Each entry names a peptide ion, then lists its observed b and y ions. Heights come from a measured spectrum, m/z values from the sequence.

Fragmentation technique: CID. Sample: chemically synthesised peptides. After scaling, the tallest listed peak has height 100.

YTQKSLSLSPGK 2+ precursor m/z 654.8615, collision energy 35
-----
	788.451 (100) y8
	301.187 (60) y3
	916.546 (48) y9
	1008.536 (47) b9
	588.335 (39) y6
	388.219 (31) y4
	573.330 (30) y11 2+
	701.419 (23) y7
	921.504 (19) b8
	1044.605 (16) y10
	522.806 (15) y10 2+
	721.388 (15) b6
	608.304 (10) b5
	521.272 (9) b4
	808.420 (8) b7
	1162.610 (8) b11
	501.303 (8) y5
	504.772 (6) b9 2+
	393.177 (5) b3
	204.134 (5) y2
	265.118 (4) b2
	458.777 (3) y9 2+
	553.298 (3) b10 2+
	1145.652 (3) y11
	1105.589 (1) b10
	351.213 (1) y7 2+
	461.256 (1) b8 2+
	361.198 (1) b6 2+
-----

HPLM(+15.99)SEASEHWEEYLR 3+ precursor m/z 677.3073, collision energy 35
-----
	898.401 (100) y14 2+
	946.928 (48) y15 2+
	895.431 (27) y6
	235.119 (20) b2
	709.352 (18) y5
	660.304 (17) y10 2+
	516.749 (15) y7 2+
	841.859 (14) y13 2+
	661.285 (14) b11 2+
	568.245 (10) b10 2+
	580.309 (10) y4
	768.342 (9) y12 2+
	871.859 (9) b14 2+
	998.425 (9) b9
	451.266 (7) y3
	1032.490 (7) y7
	711.313 (5) b6
	790.328 (5) b13 2+
	928.401 (4) b15 2+
	624.786 (4) y9 2+
	499.716 (3) b9 2+
	725.806 (3) b12 2+
	869.382 (2) b8
	495.238 (2) b4
	348.203 (2) b3
	1535.676 (2) y12
	448.219 (2) y6 2+
	356.160 (2) b6 2+
	435.195 (2) b8 2+
	582.270 (2) b5
	782.350 (2) b7
	248.123 (1) b4 2+
	288.203 (1) y2
	1135.484 (1) b10
	1161.532 (1) y8
	724.826 (1) y11 2+
	581.270 (1) y8 2+
	1319.601 (1) y10
	226.137 (1) y3 2+
	355.179 (1) y5 2+
	1448.644 (1) y11
	1248.564 (1) y9
	290.658 (1) y4 2+
	1321.563 (1) b11
-----

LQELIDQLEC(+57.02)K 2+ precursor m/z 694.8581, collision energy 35
-----
	1147.566 (100) y9
	792.356 (93) y6
	905.440 (54) y7
	677.329 (43) y5
	1018.524 (39) y8
	597.361 (30) b5
	242.150 (25) b2
	484.277 (24) b4
	953.530 (22) b8
	371.193 (21) b3
	436.186 (21) y3
	549.270 (19) y4
	1082.573 (17) b9
	307.143 (15) y2
	712.388 (13) b6
	638.316 (12) y10 2+
	1242.604 (11) b10
	840.446 (9) b7
	574.287 (2) y9 2+
	453.223 (1) y7 2+
	339.168 (1) y5 2+
	396.681 (1) y6 2+
	509.766 (1) y8 2+
-----

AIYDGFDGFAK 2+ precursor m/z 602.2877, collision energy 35
-----
	1019.447 (100) y9
	510.227 (97) y9 2+
	856.384 (37) y8
	741.357 (28) y7
	537.267 (12) y5
	185.128 (11) b2
	463.219 (11) b4
	684.335 (10) y6
	566.769 (9) y10 2+
	1057.463 (9) b10
	986.425 (8) b9
	348.192 (8) b3
	422.240 (8) y4
	667.309 (7) b6
	218.150 (6) y2
	520.240 (6) b5
	782.336 (5) b7
	365.218 (2) y3
	839.357 (2) b8
	269.137 (1) y5 2+
	371.182 (1) y7 2+
-----

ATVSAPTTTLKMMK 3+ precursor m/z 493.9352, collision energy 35
-----
	654.357 (100) y12 2+
	604.823 (35) y11 2+
	525.788 (12) y9 2+
	561.307 (10) y10 2+
	173.092 (6) b2
	704.881 (3) y13 2+
	430.230 (2) b5
	359.193 (2) b4
	667.346 (2) b13 2+
	527.282 (1) b6
	477.262 (1) y8 2+
	409.194 (1) y3
	272.160 (1) b3
	537.289 (1) y4
	426.738 (1) y7 2+
	628.330 (1) b7
	147.113 (1) y1
	376.214 (1) y6 2+
	751.420 (1) y6
	650.373 (1) y5
	536.306 (1) b11 2+
	830.425 (1) b9
	278.153 (1) y2
	852.468 (1) y7
	729.378 (1) b8
	269.148 (1) y4 2+
	1050.569 (1) y9
	953.516 (1) y8
	205.101 (1) y3 2+
	1202.645 (1) b12
	943.509 (1) b10
	139.580 (1) y2 2+
	1208.638 (1) y11
	1071.604 (1) b11
-----

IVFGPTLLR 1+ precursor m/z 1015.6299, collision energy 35
-----
	656.409 (100) y6
	728.434 (93) b7
	803.477 (80) y7
	841.518 (55) b8
	615.350 (51) b6
	599.388 (50) y5
	401.287 (28) y3
	902.546 (26) y8
	502.335 (16) y4
	514.302 (11) b5
	417.250 (10) b4
	360.228 (5) b3
	288.203 (3) y2
-----

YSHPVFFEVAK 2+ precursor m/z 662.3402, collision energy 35
-----
	936.519 (100) y8
	537.293 (65) y9 2+
	388.162 (20) b3
	589.287 (9) b10 2+
	1007.462 (6) b8
	839.466 (6) y7
	580.809 (6) y10 2+
	1106.531 (6) b9
	1177.568 (6) b10
	740.398 (5) y6
	593.329 (5) y5
	584.283 (5) b5
	468.763 (5) y8 2+
	1073.578 (4) y9
	504.235 (4) b8 2+
	317.218 (3) y3
	218.150 (3) y2
	446.261 (3) y4
	731.351 (2) b6
	878.420 (2) b7
	553.769 (1) b9 2+
	251.103 (1) b2
	485.214 (1) b4
	1160.610 (1) y10
	366.179 (1) b6 2+
	297.168 (1) y5 2+
	420.237 (1) y7 2+
-----

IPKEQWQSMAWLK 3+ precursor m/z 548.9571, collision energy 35
-----
	766.390 (100) y12 2+
	735.386 (19) y6
	717.864 (14) y11 2+
	517.313 (5) y4
	455.743 (5) b7 2+
	648.354 (4) y5
	863.444 (3) y7
	391.713 (2) b6 2+
	499.259 (2) b8 2+
	525.266 (2) y8 2+
	446.276 (2) y3
	782.420 (2) b6
	693.337 (2) b11 2+
	432.226 (2) y7 2+
	596.340 (2) b5
	749.879 (2) b12 2+
	211.144 (1) b2
	368.197 (1) y6 2+
	910.478 (1) b7
	260.197 (1) y2
	600.298 (1) b10 2+
	653.816 (1) y10 2+
	564.779 (1) b9 2+
	589.295 (1) y9 2+
	468.282 (1) b4
	324.681 (1) y5 2+
	997.510 (1) b8
	339.239 (1) b3
	1306.625 (1) y10
	1049.524 (1) y8
	170.123 (1) b3 2+
	1177.582 (1) y9
	1385.667 (1) b11
-----

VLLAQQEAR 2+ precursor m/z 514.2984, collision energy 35
-----
	815.437 (100) y7
	408.222 (71) y7 2+
	702.353 (70) y6
	631.316 (41) y5
	213.160 (40) b2
	326.244 (22) b3
	503.257 (22) y4
	397.281 (14) b4
	464.764 (12) y8 2+
	375.199 (11) y3
	246.156 (9) y2
	782.441 (8) b7
	653.398 (5) b6
	853.478 (5) b8
	525.340 (5) b5
	175.119 (4) y1
	316.162 (3) y5 2+
	928.521 (2) y8
	351.680 (1) y6 2+
-----

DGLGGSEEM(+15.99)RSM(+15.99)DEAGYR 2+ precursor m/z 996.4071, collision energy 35
-----
	938.894 (100) y17 2+
	595.283 (31) y5
	1397.531 (15) b13
	466.241 (6) y4
	624.261 (3) y10 2+
	1526.573 (3) b14
	1282.504 (3) b12
	944.378 (2) y8
	910.383 (2) y16 2+
	892.335 (2) b9
	796.819 (1) y13 2+
	1048.436 (1) b10
	688.782 (1) y11 2+
	909.351 (1) b17 2+
	616.257 (1) b7
	710.310 (1) y6
	1817.695 (1) b17
	825.330 (1) y14 2+
	853.841 (1) y15 2+
	1247.514 (1) y10
	395.204 (1) y3
	857.346 (1) y7
	1597.610 (1) b15
	753.303 (1) y12 2+
	745.300 (1) b8
	1654.632 (1) b16
	550.743 (1) y9 2+
	400.183 (1) b5
	1135.468 (1) b11
	699.269 (1) b13 2+
	1376.557 (1) y11
	338.182 (1) y2
	1819.759 (1) y16
	487.215 (1) b6
	568.238 (1) b11 2+
	1100.479 (1) y9
	524.722 (1) b10 2+
	286.140 (1) b3
	343.161 (1) b4
-----

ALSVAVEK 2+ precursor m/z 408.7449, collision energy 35
-----
	632.361 (100) y6
	185.128 (32) b2
	545.329 (6) y5
	446.261 (5) y4
	272.160 (4) b3
	375.224 (3) y3
	373.226 (2) y7 2+
	371.229 (1) b4
	316.684 (1) y6 2+
	442.266 (1) b5
	670.377 (1) b7
	276.155 (1) y2
	147.113 (1) y1
	273.168 (1) y5 2+
	541.334 (1) b6
	745.445 (1) y7
-----

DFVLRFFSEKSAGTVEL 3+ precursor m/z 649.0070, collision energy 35
-----
	907.460 (100) b16 2+
	842.938 (46) b15 2+
	631.356 (14) b5
	584.298 (12) y11 2+
	841.959 (10) y15 2+
	793.404 (9) b14 2+
	714.370 (8) b12 2+
	518.282 (8) y5
	635.335 (7) b10 2+
	792.425 (7) y14 2+
	316.182 (4) b5 2+
	925.493 (3) b7
	261.145 (3) y2
	571.287 (3) b9 2+
	1141.568 (2) b9
	362.171 (2) b3
	589.319 (2) y6
	778.425 (2) b6
	263.103 (1) b2
	676.351 (1) y7
	804.446 (1) y8
	461.261 (1) y4
	360.213 (1) y3
	463.250 (1) b7 2+
	678.851 (1) b11 2+
	742.880 (1) b13 2+
	1012.525 (1) b8
	1020.521 (1) y10
	475.255 (1) b4
	402.727 (1) y8 2+
	1167.589 (1) y11
	933.489 (1) y9
	506.766 (1) b8 2+
	467.248 (1) y9 2+
	1427.732 (1) b12
	1269.663 (1) b10
-----